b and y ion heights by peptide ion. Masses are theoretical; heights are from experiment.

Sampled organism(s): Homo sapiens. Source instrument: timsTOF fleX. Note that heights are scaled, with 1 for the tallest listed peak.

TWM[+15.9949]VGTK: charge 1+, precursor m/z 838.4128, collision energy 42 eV
mz[305.182] = 0.728 [y3]
mz[404.250] = 0.883 [y4]
mz[435.170] = 1.000 [b3]
mz[534.238] = 0.456 [b4]
mz[551.286] = 0.408 [y5]
mz[591.260] = 0.301 [b5]
mz[692.307] = 0.272 [b6]
mz[737.365] = 0.466 [y6]

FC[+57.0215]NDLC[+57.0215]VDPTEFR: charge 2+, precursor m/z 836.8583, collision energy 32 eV
mz[308.106] = 0.525 [b2]
mz[451.230] = 0.624 [y3]
mz[537.176] = 0.951 [b4]
mz[552.278] = 0.485 [y4]
mz[649.330] = 1.000 [y5]
mz[650.260] = 0.525 [b5]
mz[764.357] = 0.832 [y6]
mz[810.291] = 0.604 [b6]
mz[863.426] = 0.317 [y7]
mz[909.359] = 0.525 [b7]
mz[1023.456] = 0.653 [y8]
mz[1024.386] = 0.238 [b8]
mz[1136.541] = 0.257 [y9]
mz[1251.567] = 0.218 [y10]
mz[1365.610] = 0.416 [y11]

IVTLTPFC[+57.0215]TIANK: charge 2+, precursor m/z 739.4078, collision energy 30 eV
mz[314.207] = 0.709 [b3]
mz[332.193] = 0.954 [y3]
mz[427.292] = 0.802 [b4]
mz[445.277] = 0.849 [y4]
mz[528.339] = 1.000 [b5]
mz[950.476] = 0.826 [y8]
mz[1051.524] = 0.407 [y9]
mz[1146.623] = 0.546 [b10]
mz[1164.608] = 0.372 [y10]
mz[1265.656] = 0.896 [y11]

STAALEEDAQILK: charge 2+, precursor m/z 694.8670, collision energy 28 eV
mz[331.161] = 0.588 [b4]
mz[501.340] = 0.168 [y4]
mz[572.377] = 0.221 [y5]
mz[573.288] = 0.595 [b6]
mz[687.404] = 1.000 [y6]
mz[702.330] = 0.664 [b7]
mz[816.446] = 0.473 [y7]
mz[888.395] = 0.481 [b9]
mz[945.489] = 0.481 [y8]
mz[1058.573] = 0.084 [y9]
mz[1129.537] = 0.328 [b11]
mz[1129.610] = 0.336 [y10]
mz[1200.647] = 0.244 [y11]

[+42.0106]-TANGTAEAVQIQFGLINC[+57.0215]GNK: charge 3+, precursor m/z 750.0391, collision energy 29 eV
mz[318.177] = 0.480 [y3]
mz[696.359] = 1.000 [y12(2+)]
mz[705.335] = 0.584 [y6]
mz[818.419] = 0.390 [y7]
mz[875.440] = 0.610 [y8]
mz[931.975] = 0.831 [y17(2+)]
mz[1022.509] = 0.597 [y9]
mz[1150.567] = 0.675 [y10]